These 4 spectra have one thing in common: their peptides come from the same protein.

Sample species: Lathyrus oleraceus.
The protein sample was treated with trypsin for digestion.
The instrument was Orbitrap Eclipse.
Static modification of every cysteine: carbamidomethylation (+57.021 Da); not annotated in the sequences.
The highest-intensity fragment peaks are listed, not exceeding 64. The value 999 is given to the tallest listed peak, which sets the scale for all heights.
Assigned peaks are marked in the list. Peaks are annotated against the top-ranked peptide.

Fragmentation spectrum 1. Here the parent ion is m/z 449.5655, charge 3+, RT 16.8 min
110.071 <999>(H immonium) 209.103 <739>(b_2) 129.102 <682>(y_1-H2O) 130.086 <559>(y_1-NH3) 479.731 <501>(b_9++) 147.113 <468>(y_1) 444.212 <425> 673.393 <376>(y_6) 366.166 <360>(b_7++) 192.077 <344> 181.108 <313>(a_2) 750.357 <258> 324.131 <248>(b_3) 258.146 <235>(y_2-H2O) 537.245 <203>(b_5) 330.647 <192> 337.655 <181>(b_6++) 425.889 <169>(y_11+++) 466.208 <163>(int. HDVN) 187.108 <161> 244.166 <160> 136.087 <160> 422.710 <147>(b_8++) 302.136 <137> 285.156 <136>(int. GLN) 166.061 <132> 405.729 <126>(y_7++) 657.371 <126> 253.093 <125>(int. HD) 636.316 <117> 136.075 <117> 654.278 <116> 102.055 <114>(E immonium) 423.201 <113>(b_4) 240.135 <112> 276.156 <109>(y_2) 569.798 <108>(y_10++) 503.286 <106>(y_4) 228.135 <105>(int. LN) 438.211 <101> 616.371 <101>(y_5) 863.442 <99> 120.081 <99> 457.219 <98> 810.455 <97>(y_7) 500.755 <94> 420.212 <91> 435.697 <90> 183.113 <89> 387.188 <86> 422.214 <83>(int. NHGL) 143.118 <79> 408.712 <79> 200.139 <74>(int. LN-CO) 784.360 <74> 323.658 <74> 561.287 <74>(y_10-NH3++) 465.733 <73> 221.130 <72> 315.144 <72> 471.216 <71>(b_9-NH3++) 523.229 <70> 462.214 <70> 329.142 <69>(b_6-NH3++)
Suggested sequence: AHDVNHGLNLEK - confident, 99%

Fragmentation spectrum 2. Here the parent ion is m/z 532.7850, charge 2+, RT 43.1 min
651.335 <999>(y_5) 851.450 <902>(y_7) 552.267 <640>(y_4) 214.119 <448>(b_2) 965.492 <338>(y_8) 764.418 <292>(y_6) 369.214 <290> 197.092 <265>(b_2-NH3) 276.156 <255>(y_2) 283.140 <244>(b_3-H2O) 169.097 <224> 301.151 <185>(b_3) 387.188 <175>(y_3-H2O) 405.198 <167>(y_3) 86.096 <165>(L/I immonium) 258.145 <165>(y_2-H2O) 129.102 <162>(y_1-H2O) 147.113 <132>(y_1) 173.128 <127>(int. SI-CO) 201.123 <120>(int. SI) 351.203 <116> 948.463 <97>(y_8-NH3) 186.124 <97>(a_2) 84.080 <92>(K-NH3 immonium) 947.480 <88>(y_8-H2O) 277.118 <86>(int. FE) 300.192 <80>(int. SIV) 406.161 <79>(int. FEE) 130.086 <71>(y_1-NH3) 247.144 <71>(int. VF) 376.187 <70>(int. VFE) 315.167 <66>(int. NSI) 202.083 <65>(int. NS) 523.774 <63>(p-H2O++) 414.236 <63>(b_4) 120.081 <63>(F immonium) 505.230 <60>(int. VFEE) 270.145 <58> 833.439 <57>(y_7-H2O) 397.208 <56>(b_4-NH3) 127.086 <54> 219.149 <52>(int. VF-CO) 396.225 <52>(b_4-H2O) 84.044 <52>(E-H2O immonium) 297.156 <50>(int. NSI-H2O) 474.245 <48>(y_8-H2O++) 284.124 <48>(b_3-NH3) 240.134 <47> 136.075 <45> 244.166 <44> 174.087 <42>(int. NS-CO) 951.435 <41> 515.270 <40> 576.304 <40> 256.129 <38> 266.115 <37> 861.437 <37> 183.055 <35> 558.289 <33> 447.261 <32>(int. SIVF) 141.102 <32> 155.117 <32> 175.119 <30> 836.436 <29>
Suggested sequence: VNSIVFEEK - confident, 99%

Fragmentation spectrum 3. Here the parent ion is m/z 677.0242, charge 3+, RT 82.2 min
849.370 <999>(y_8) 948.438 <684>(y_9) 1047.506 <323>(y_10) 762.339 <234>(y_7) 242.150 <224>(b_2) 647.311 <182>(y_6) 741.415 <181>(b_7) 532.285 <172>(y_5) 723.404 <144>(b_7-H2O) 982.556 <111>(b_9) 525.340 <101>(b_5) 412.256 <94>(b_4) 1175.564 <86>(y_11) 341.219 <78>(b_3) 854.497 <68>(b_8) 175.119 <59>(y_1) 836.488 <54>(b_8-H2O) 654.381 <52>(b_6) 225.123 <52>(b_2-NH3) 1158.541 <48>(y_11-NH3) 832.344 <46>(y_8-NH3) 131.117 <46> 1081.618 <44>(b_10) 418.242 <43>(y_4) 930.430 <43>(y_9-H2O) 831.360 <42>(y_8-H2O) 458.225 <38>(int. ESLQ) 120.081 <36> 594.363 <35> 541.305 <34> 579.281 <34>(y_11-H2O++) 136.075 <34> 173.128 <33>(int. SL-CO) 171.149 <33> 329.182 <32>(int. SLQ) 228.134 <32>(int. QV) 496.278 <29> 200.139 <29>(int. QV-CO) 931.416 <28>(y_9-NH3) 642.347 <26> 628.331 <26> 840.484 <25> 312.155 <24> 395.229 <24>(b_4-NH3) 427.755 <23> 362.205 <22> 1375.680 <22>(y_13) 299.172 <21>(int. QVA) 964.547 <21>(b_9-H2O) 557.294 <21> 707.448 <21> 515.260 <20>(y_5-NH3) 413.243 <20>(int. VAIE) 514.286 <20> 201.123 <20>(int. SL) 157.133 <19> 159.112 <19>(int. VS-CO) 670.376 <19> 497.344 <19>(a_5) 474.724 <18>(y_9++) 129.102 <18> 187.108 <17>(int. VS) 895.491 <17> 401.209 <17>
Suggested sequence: LQVAIESLQVVSDDNGSVR - confident, 99%

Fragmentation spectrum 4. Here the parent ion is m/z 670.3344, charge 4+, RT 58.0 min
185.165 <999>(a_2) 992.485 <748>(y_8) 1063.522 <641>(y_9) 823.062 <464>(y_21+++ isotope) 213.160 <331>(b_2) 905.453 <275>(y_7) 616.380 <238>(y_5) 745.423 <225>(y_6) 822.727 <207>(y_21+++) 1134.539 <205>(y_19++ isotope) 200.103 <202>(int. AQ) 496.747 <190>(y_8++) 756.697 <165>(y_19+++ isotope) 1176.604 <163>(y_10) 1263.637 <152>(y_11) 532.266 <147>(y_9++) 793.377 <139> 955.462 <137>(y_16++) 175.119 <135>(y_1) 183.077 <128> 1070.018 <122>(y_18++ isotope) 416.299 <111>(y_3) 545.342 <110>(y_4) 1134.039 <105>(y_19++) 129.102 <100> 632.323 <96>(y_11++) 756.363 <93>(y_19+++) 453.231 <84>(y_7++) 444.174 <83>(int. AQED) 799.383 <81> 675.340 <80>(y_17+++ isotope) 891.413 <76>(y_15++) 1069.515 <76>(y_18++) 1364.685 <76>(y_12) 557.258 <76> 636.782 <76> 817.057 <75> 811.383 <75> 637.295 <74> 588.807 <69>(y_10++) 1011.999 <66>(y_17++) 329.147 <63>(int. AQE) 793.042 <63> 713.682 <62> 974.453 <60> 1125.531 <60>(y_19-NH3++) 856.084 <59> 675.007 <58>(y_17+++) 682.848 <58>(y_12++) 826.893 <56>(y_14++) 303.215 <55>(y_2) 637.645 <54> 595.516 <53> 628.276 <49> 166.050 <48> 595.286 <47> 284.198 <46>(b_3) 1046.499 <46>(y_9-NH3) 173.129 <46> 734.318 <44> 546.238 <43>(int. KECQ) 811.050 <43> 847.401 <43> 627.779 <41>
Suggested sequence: LVAQEDIKECQTSLASCEAELKR - confident, 99%

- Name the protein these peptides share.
  K(+) efflux antiporter 2 (KIW84_045189, A0A9D4XHX9, Pisum sativum).

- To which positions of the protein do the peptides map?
  VNSIVFEEK (142-150), LQVAIESLQVVSDDNGSVR (207-225), LVAQEDIKECQTSLASCEAELKR (244-266), AHDVNHGLNLEK (1079-1090).

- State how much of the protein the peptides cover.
  Covered: 63 of 1171 residues = 5%.